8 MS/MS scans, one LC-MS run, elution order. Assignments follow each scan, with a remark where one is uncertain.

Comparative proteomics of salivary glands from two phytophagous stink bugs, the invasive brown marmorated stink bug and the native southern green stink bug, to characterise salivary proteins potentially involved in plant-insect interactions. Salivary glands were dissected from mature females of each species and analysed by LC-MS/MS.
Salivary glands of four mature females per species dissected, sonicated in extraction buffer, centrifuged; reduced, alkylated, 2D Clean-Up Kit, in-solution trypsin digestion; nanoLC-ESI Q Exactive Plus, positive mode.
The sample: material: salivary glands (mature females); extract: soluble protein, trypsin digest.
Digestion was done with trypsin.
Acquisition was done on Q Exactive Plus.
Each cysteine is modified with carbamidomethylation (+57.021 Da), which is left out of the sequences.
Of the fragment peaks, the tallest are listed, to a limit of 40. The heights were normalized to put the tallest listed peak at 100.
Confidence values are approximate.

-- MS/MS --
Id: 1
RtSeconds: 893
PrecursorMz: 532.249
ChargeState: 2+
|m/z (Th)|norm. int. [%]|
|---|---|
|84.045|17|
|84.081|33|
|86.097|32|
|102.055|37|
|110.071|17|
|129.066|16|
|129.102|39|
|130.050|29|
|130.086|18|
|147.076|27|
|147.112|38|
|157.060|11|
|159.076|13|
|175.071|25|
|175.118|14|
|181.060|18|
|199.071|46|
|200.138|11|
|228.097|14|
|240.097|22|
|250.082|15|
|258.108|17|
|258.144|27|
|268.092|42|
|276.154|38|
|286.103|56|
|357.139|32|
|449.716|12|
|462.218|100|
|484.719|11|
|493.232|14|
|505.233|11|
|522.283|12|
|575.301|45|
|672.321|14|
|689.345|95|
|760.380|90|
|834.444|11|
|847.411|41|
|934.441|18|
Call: ESSAGLDQEK
Chance of being right: 99%
PTMs: none; Theoretical neutral mass: 1062.4829 Da; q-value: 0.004
Annotation: imm. E-18 (84.045) | imm. K-17 (84.081) | imm. L/I (86.097) | a1 (102.055) | internal AG (129.066) | y1-18 (129.102) | y1-17 (130.086) | internal SS-28 (147.076) | y1 (147.112) | internal SS-18 (157.060) | internal SA (159.076) | internal SS (175.071) | b2-18 (199.071) | internal QE-18 (240.097) | internal QE (258.108) | y2-18 (258.144) | y2 (276.154) | b3-18 (286.103) | b4-18 (357.139) | y6-17 (672.321) | y6 (689.345) | y7 (760.380) | y8 (847.411) | y9 (934.441)

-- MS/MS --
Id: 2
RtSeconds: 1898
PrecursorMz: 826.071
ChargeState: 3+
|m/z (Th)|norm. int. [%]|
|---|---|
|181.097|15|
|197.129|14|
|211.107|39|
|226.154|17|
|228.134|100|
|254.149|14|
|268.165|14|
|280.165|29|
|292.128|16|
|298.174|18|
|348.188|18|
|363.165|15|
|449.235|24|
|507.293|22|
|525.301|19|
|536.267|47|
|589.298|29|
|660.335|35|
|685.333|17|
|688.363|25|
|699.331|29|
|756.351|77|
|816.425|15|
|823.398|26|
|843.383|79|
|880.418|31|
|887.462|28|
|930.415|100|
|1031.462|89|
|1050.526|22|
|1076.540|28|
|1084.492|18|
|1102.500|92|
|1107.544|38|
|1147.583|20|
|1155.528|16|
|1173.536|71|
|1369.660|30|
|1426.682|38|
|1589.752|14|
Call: unassigned

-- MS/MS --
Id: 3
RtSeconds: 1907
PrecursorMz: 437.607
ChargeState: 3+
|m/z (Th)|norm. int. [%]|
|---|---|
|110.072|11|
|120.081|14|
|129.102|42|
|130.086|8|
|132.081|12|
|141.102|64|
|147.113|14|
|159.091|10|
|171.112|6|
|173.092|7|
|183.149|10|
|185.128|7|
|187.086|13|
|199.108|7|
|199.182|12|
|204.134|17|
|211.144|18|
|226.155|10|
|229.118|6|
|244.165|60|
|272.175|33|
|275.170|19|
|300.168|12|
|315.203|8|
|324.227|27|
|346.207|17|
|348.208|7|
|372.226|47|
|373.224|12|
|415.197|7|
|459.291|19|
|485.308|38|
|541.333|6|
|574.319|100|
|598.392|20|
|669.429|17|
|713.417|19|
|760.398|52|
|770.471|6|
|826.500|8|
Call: KLSVGIAILGDPK
Chance of being right: 90%
PTMs: none; Theoretical neutral mass: 1309.7969 Da; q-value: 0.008
Annotation: y1-18 (129.102) | y1-17 (130.086) | y1 (147.113) | y2-18 (226.155) | y2 (244.165) | y7-18(2+) (348.208) | b5 (485.308) | b6 (598.392) | b7 (669.429) | y7 (713.417) | y8 (826.500)
Apparently also in the isolation window: LWDLAAGK (2+), giving y2 (204.134) | y3 (275.170) | b2 (300.168) | y4 (346.207) | b3 (415.197) | y5 (459.291) | y6 (574.319) | y7 (760.398)

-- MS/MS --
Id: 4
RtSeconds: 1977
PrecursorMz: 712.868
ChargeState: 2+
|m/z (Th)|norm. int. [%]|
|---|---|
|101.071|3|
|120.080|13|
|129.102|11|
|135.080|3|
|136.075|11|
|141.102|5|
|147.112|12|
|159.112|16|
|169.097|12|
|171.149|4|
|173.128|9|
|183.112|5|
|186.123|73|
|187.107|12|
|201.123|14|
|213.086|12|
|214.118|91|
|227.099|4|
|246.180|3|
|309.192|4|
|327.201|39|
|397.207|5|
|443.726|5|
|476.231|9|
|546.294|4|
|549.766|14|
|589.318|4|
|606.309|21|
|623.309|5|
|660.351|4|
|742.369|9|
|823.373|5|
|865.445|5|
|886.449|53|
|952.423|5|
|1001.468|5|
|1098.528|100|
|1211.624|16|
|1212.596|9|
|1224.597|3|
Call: NVLPDPEAIEAEK
Chance of being right: 99%
PTMs: none; Theoretical neutral mass: 1423.7195 Da; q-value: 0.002
Annotation: y1-18 (129.102) | y1 (147.112) | a2 (186.123) | internal PD (213.086) | b2 (214.118) | internal PE (227.099) | b3-18 (309.192) | b3 (327.201) | y8(2+) (443.726) | y4 (476.231) | y10(2+) (549.766) | y5 (589.318) | y11(2+) (606.309) | y6 (660.351) | y8 (886.449) | y9 (1001.468) | y10 (1098.528)

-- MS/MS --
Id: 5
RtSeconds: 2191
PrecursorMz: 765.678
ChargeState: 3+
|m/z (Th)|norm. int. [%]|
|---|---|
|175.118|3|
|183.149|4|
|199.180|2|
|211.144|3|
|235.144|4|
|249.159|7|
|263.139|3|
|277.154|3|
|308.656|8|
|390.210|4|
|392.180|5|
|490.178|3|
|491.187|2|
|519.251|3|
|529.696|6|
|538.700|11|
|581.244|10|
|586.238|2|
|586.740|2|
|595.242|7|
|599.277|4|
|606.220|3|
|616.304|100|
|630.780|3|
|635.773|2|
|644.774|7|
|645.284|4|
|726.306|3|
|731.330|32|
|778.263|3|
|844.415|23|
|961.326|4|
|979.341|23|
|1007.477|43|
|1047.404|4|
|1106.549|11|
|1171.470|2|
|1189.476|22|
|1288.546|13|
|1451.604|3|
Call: no peptide assigned

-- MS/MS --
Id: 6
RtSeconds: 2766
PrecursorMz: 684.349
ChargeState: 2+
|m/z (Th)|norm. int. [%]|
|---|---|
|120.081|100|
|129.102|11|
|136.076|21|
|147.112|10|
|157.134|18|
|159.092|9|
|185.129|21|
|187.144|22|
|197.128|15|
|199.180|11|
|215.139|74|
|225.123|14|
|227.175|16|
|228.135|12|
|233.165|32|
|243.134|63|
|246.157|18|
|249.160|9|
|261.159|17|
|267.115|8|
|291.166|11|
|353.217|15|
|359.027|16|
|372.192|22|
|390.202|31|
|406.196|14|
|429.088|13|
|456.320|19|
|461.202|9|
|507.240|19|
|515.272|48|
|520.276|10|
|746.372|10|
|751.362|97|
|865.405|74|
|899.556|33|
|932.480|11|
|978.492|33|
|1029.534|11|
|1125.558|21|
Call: ELFINPFTDGSK
Chance of being right: 98%
PTMs: none; Theoretical neutral mass: 1366.6769 Da; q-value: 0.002
Annotation: imm. F (120.081) | y1-18 (129.102) | y1 (147.112) | a2 (215.139) | b2-18 (225.123) | internal IN (228.135) | internal LF-28 (233.165) | b2 (243.134) | internal LF (261.159) | y3 (291.166) | b3-18 (372.192) | b3 (390.202) | y4 (406.196) | internal PFTD (461.202) | y5 (507.240) | y7 (751.362) | y8 (865.405) | y9 (978.492) | y10 (1125.558)

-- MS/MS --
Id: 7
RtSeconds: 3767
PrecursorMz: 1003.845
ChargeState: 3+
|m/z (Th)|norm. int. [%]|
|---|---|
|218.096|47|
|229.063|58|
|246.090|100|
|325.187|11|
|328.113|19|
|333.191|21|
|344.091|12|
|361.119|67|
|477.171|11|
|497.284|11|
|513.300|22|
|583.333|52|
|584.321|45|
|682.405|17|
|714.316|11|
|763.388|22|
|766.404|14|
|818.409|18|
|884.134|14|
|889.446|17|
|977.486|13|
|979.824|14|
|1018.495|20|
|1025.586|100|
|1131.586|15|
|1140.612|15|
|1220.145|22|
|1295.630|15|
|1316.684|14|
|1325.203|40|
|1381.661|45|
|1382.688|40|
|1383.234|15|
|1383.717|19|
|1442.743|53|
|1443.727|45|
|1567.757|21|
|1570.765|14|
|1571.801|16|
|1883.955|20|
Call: NMDPLNENVVSLLQSSQDPFVVHIWK
Chance of being right: 90%
PTMs: none; Theoretical neutral mass: 3008.5066 Da; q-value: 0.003
Annotation: a2 (218.096) | b2-17 (229.063) | b2 (246.090) | internal PLN (325.187) | y2 (333.191) | b3-17 (344.091) | b3 (361.119) | y8(2+) (513.300) | y4 (583.333) | y5 (682.405) | y8 (1025.586) | y9 (1140.612) | y21(2+) (1220.145) | y23-17(2+) (1316.684) | y23(2+) (1325.203) | y12 (1442.743) | b14 (1567.757)

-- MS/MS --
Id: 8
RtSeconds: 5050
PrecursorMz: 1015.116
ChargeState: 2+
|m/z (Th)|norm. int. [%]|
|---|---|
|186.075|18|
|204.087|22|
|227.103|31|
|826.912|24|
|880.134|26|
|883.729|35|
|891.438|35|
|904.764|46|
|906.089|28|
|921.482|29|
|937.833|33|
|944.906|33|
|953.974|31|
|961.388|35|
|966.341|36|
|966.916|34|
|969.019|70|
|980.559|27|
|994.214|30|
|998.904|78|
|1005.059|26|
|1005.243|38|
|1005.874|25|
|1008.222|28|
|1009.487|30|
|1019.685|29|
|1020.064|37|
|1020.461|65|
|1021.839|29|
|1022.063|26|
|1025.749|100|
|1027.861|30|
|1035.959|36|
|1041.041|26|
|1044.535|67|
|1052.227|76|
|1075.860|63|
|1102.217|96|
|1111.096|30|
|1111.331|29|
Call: unidentified